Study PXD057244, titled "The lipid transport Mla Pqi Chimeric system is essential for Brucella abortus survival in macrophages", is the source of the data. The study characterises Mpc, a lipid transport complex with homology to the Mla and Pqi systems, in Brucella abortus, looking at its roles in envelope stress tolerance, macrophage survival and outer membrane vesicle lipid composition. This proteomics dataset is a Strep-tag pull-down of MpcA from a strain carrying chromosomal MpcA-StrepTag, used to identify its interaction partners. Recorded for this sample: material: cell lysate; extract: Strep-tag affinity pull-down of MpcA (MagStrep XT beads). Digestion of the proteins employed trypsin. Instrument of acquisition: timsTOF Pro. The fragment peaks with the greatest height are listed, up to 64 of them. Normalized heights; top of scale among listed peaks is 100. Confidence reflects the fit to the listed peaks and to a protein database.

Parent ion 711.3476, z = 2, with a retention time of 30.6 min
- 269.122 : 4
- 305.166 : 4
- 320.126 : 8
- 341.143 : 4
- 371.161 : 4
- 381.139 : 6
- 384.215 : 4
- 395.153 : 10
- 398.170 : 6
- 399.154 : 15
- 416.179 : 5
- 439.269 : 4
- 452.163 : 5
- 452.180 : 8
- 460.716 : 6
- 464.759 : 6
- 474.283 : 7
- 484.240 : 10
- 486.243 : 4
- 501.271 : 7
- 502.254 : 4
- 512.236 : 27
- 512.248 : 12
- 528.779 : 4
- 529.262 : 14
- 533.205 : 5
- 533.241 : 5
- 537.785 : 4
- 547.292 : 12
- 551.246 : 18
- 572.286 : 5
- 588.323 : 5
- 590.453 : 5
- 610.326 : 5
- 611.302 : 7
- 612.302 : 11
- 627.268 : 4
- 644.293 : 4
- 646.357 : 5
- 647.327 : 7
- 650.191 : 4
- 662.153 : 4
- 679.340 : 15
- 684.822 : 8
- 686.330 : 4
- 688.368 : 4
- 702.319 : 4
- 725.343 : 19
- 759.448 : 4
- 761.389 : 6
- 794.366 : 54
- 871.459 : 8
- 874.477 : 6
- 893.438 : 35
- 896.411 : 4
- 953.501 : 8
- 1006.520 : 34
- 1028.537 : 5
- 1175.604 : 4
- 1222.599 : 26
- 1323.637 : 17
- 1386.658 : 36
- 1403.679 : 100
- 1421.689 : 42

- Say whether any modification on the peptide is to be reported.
  No, there is none to report.

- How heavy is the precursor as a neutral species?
  Subtract 1.00728 from the m/z and multiply the result by 2: 1420.681 Da.

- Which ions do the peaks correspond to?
  269.122 b3-H2O, 320.126 internal GFD, 395.153 y3, 398.170 b4-H2O, 399.154 b4-NH3, 416.179 b4, 452.180 y4, 512.236 b5-NH3, 529.262 b5, 533.241 y5-H2O, 551.246 y5, 610.326 b6-H2O, 611.302 b6-NH3, 647.327 y12 2+, 679.340 y6, 725.343 b7-H2O, 794.366 y7, 871.459 b8, 893.438 y8, 953.501 b9-NH3, 1006.520 y9, 1222.599 y11, 1421.689 prec

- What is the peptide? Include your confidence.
  QASELVDKVGFDN, 99%

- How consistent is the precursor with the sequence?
  The error is -2.0 ppm, given a calculated m/z of 711.3490.

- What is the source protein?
  Iron compound ABC transporter, periplasmic iron compound-binding protein, hypothetical (BruAb2_0530, Q578I6), residues 327 to 339.

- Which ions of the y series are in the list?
  y3, y4, y5, y6, y7, y8, y9, y11 and y12.

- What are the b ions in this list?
  b4, b5 and b8.